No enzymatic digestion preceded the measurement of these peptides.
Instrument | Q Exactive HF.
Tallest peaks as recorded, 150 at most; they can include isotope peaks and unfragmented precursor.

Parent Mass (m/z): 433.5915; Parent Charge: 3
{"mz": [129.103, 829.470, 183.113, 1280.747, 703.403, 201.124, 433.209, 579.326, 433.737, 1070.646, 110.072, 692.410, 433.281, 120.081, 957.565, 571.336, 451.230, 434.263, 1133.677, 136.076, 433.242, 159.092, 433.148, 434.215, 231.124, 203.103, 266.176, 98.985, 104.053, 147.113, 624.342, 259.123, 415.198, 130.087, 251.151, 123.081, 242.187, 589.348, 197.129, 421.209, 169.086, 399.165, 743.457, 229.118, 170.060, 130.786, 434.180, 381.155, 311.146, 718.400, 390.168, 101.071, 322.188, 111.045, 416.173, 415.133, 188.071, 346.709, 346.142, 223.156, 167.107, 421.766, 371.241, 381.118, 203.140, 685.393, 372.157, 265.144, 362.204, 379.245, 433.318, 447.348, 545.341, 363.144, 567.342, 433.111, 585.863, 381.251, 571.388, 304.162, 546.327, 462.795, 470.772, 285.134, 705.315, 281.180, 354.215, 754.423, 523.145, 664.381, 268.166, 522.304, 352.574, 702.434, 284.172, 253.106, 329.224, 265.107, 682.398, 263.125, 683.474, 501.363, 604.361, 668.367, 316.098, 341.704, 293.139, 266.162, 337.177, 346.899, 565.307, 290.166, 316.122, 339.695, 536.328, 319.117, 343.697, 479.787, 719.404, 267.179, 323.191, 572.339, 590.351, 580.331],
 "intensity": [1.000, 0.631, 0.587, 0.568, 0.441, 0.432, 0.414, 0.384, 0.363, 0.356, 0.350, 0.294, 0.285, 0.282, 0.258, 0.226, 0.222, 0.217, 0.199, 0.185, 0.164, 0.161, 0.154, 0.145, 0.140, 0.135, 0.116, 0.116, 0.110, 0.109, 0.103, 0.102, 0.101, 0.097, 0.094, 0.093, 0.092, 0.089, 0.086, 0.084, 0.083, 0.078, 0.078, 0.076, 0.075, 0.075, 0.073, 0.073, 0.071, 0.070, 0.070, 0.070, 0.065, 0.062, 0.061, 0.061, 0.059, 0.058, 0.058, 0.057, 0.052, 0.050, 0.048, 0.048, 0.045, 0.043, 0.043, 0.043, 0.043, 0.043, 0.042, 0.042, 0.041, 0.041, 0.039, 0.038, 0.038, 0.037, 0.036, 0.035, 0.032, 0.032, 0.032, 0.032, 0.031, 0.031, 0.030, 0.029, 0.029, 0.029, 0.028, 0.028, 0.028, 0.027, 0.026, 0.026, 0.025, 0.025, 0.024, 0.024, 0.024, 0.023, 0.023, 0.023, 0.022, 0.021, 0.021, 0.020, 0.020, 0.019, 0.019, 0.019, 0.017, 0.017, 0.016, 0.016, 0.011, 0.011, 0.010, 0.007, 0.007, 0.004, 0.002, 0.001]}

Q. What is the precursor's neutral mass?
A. The m/z less the proton mass (1.00728), all multiplied by 3, is 1297.753 Da.

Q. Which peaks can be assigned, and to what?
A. [(322.188, "y2 +RF"), (451.230, "y3 +E"), (579.326, "y4 +K"), (290.166, "y4++"), (692.410, "y5 +L"), (346.709, "y5++"), (829.470, "y6 +H"), (957.565, "y7 +K"), (1070.646, "y8 +L"), (229.118, "b2 +EV"), (1133.677, "b9"), (567.342, "b9++"), (470.772, "y7-NH3++"), (589.348, "b5-H2O"), (702.434, "b6-H2O"), (201.124, "a2"), (379.245, "int. LKH"), (110.072, "imm H"), (120.081, "imm F"), (323.191, "y2 isotope"), (580.331, "y4 isotope"), (590.351, "b5-H2O isotope")]

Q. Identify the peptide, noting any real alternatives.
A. EVLKHLKERF
Confidence: 0.99

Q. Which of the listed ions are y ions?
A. y2, y3, y4, y5, y6, y7 and y8.

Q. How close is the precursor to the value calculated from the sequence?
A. Compared with the calculated m/z (433.5908), the error amounts to +1.5 ppm.